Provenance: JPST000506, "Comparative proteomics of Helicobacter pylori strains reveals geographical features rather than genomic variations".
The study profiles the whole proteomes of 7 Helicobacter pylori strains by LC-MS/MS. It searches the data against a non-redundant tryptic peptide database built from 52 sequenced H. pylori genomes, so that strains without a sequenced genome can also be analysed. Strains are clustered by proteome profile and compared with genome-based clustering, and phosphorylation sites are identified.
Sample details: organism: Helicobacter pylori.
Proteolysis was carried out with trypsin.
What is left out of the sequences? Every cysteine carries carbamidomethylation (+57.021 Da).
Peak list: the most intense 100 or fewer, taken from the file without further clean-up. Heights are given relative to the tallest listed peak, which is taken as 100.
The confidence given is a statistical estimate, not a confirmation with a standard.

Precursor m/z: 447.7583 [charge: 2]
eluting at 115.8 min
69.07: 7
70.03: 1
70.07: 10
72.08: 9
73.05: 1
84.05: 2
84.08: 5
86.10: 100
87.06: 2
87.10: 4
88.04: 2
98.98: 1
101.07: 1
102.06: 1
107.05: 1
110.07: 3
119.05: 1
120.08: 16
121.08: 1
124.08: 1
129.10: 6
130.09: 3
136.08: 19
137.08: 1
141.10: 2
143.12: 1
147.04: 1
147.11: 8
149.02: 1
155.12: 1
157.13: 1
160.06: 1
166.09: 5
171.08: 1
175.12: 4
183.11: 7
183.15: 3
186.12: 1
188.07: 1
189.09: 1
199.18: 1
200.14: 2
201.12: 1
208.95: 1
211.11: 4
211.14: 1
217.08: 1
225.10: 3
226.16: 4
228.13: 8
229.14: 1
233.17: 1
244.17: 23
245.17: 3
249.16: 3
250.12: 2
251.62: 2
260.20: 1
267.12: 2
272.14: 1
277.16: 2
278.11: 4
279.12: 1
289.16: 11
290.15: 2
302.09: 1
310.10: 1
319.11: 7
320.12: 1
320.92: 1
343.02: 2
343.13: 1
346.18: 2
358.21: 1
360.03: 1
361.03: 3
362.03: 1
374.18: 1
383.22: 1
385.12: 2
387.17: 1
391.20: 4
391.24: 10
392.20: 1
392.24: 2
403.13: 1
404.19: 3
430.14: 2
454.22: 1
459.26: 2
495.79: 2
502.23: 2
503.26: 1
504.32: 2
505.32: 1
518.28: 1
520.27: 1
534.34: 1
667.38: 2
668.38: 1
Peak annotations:
- y1 +K, 147.11
- y2 +P, 244.17
- y4 +IF, 504.32
- y5 +Y, 667.38
- b2 +IN, 228.13
- b3 +Y, 391.20
- y1-H2O, 129.10
- y1-NH3, 130.09
- y2-H2O, 226.16
- b2-NH3, 211.11
- a2, 200.14
- internal YI-CO, 249.16
- internal NY-CO, 250.12
- internal YI, 277.16
- internal NY, 278.11
- internal IFP, 358.21
- Imm-P, 70.07
- Imm-K-NH3, 84.08
- Imm-L/I, 86.10
- Imm-N, 87.06
- Imm-F, 120.08
- Imm-Y, 136.08
- Imm-L/I isotope, 87.10
- Imm-F isotope, 121.08
- Imm-Y isotope, 137.08
- b2 isotope, 229.14
- y2 isotope, 245.17
- internal NY isotope, 279.12
- b3 isotope, 392.20
- y4 isotope, 505.32
- y5 isotope, 668.38
Best match: INYIFPK, probability 98%
Mass error: +1.1 ppm
Matched intensity: 66%
Backbone bonds with an ion: 4 of 6
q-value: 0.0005
Neutral mass: 893.502 Da